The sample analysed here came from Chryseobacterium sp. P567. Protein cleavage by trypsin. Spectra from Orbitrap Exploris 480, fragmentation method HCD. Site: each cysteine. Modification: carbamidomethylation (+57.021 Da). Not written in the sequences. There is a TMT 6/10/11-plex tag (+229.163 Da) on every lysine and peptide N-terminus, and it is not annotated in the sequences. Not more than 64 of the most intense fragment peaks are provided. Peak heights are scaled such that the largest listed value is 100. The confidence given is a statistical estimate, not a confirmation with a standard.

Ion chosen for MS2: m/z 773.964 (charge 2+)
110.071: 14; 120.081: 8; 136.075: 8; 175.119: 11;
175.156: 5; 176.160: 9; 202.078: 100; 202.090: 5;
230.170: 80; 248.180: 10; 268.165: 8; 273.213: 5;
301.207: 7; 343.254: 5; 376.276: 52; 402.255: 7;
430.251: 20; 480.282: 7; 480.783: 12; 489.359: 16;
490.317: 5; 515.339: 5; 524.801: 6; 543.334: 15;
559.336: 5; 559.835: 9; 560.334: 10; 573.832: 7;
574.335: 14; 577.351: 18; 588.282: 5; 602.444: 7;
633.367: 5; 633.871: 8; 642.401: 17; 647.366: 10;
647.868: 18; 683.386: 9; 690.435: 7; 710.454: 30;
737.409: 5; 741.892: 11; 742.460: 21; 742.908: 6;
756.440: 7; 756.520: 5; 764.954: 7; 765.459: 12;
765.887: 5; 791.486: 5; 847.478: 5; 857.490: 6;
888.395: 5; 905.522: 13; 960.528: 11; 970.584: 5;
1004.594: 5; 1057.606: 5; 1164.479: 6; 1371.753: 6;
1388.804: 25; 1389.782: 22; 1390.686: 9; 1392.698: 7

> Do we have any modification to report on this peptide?
Modifications to report: none.

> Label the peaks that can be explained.
376.276 y1 +K | 490.317 y2 +N | 577.351 y3 +S | 690.435 y4 +I | 791.486 y5 +T | 905.522 y6 +N | 1004.594 y7 +V | 559.336 y8++ +L | 301.207 b1 +A | 430.251 b2 +E | 543.334 b3 +L | 642.401 b4 +V | 756.440 b5 +N | 857.490 b6 +T | 970.584 b7 +I | 1057.606 b8 +S | 273.213 a1 | 402.255 a2 | 515.339 a3 | 764.954 precursor-H2O++ | 765.459 precursor-NH3++ | 230.170 cleaved tag

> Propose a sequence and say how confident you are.
AELVNTISNK
Reliability: very strong
Lower-ranked matches: none in contention